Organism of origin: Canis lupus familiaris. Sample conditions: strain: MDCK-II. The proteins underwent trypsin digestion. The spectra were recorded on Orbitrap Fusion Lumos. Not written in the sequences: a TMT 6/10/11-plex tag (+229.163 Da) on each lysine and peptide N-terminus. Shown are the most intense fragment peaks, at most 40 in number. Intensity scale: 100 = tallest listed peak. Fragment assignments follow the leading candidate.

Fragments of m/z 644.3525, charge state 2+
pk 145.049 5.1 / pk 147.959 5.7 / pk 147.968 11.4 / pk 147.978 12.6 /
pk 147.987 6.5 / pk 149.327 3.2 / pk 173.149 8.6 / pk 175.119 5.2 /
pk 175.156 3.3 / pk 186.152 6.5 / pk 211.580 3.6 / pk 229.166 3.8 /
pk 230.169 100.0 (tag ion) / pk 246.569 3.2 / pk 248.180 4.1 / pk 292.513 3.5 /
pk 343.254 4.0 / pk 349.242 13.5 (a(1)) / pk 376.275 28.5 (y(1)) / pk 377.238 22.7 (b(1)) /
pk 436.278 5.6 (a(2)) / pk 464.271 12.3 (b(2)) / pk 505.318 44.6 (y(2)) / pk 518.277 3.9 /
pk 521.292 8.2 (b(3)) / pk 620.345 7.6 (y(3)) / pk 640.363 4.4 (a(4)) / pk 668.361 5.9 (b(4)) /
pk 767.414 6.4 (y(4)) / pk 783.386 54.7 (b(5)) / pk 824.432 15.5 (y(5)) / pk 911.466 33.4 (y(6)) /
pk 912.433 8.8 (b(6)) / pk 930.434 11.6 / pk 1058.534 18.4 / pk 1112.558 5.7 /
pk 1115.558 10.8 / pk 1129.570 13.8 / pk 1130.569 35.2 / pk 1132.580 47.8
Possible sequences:
* FSGFDEK (prob. 0.99)
Modified residues: only the fixed ones
Molecular formula: C54[13C]8H92N10[15N]2O17
Theoretical neutral mass: 1286.6912 Da
Precursor mass error: -0.6 ppm
Explained intensity: 61%
Bonds covered: 6 of 6
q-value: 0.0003
Protein match: S-adenosylmethionine-dependent nucleotide dehydratase RSAD2 (RSAD2, A0A8C0Q416)
Location: 335-341
Protein's organism: Canis lupus
Observed mass: 1286.690 Da
Residues whose order the peaks leave open: none